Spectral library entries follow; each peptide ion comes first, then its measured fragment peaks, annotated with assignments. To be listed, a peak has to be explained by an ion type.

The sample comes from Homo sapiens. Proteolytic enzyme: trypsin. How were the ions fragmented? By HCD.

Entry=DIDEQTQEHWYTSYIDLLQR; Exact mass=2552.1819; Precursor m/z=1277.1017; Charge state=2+
136.076;16% imm. Y, 175.119;29% y1, 201.123;18% a2, 229.118;16% b2,
245.077;10% int DE, 258.109;6% int EQ, 303.177;17% y2, 344.145;17% b3,
416.262;16% y3, 473.188;17% b4, 529.346;100% y4, 601.245;11% b5,
644.373;37% y5, 702.294;9% b6, 757.456;7% y6, 797.904;8% y12++,
920.514;20% y7, 959.392;22% b8, 976.974;9% y15++, 1007.549;40% y8,
1068.454;16% a9, 1096.451;50% b9, 1097.016;8% y17-NH3++, 1105.525;29% y17++,
1108.599;52% y9, 1219.587;6% y19++, 1254.529;8% a10, 1268.087;22% prec-H2O++,
1268.593;50% prec-NH3++, 1271.664;87% y10, 1282.528;31% b10, 1445.599;16% b11,
1457.741;81% y11, 1594.802;45% y12, 1723.833;22% y13, 2024.859;9% b16
$$$$
P(correct): 99%

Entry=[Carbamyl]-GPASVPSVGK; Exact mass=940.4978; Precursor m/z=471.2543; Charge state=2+
129.102;16% y1-H2O, 130.086;10% y1-NH3, 141.102;10% int PA-CO, 147.112;13% y1,
169.096;9% int PA, 185.091;3% int PS, 186.123;4% y2-H2O, 198.086;29% b2,
204.133;15% y2, 238.118;5% int PAS-H2O, 241.128;4% a3, 256.128;5% int PAS,
266.148;11% int SVP-H2O, 269.123;10% b3, 284.160;5% int SVP, 303.201;12% y3,
338.144;11% b4-H2O, 341.180;5% int PSVG, 390.232;5% y4, 412.234;5% y9-H2O++,
469.274;6% y5-H2O, 487.285;100% y5, 586.353;21% y6, 673.384;42% y7,
726.413;5% y8-H2O, 744.421;32% y8
$$$$
P(correct): 99%

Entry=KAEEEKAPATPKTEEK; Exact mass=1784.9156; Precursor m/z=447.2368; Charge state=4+
129.102;100% y1-H2O, 130.086;15% y1-NH3, 141.102;13% int AP-CO, 147.113;17% y1,
169.097;20% int AP, 173.092;12% int AT, 183.113;5% b2-NH3, 201.087;7% int AE,
226.155;14% int PK, 231.097;6% int TE, 240.134;17% int APA, 258.145;20% y2-H2O,
259.093;5% int EE, 270.144;7% int PAT, 276.156;11% y2, 312.155;7% b3-NH3,
329.182;4% b3, 334.181;9% y9+++, 366.199;7% y6++, 384.699;5% b7-H2O++,
385.187;6% b7-NH3++, 387.189;5% y3-H2O, 393.702;6% b7++, 407.719;5% y7-H2O++,
441.196;6% b4-NH3, 442.228;7% b8++, 442.980;5% prec-NH3++++, 456.247;4% int PKTE,
458.223;6% b4, 491.763;8% y9-H2O++, 500.769;22% y9++, 506.246;17% y4,
536.289;4% y10++, 553.280;5% y15+++, 553.613;7% y15+++ 13C, 569.257;7% b5-H2O,
585.288;4% int PKTEE, 587.268;9% b5, 634.336;8% y5, 715.364;6% b6,
731.394;30% y6, 832.438;9% y7, 903.477;7% y8
$$$$
P(correct): 99%

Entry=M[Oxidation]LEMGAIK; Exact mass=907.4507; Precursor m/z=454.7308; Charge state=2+
129.102;23% y1-H2O, 130.086;22% y1-NH3, 147.113;39% y1, 197.129;8% b2-CH4SO,
233.132;76% a2, 242.186;3% y2-H2O, 260.107;9% int MGA, 260.197;19% y2,
261.127;15% b2, 300.102;3% int EMG-H2O, 318.112;3% int EMG, 326.171;9% b3-CH4SO,
331.234;6% y3, 373.191;3% int MGAI, 388.256;30% y4, 389.148;9% int EMGA,
390.170;14% b3, 422.734;100% prec-CH4SO++, 446.220;14% prec-NH3++, 514.231;3% b5-CH4SO,
519.297;42% y5, 585.271;22% b6-CH4SO, 630.329;20% y6-H2O, 648.339;81% y6,
698.354;10% b7-CH4SO, 761.423;26% y7
$$$$
P(correct): 99%

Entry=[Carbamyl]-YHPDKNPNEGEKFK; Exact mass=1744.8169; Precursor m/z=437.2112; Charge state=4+
120.080;9% imm. F, 129.102;100% y1-H2O, 130.086;18% y1-NH3, 136.075;59% imm. Y,
147.113;23% y1, 179.081;29% a1, 184.107;7% int NP-CO, 185.092;6% int PD-CO,
212.102;17% int NP, 213.087;10% int PD, 235.118;7% int HP, 244.128;9% int DK,
276.171;11% y2-H2O, 294.180;31% y2, 304.673;6% y5++, 316.139;6% a2,
316.830;15% y8+++, 341.145;12% int PNE, 341.181;19% int PDK, 344.134;40% b2,
358.171;8% int DKN, 422.275;15% y3, 455.223;29% int PDKN, 462.233;10% int GEKF,
465.737;8% y8-H2O++, 466.230;8% y8-NH3++, 468.235;10% y12+++, 474.741;48% y8++,
527.208;7% int PNEGE, 556.214;8% b4, 608.338;23% y5, 653.320;7% y11++,
655.302;6% int PNEGEK, 684.306;10% b5, 719.368;8% y6-H2O, 737.381;19% y6,
834.400;10% y7-NH3, 851.424;28% y7, 948.475;13% y8
$$$$
P(correct): 99%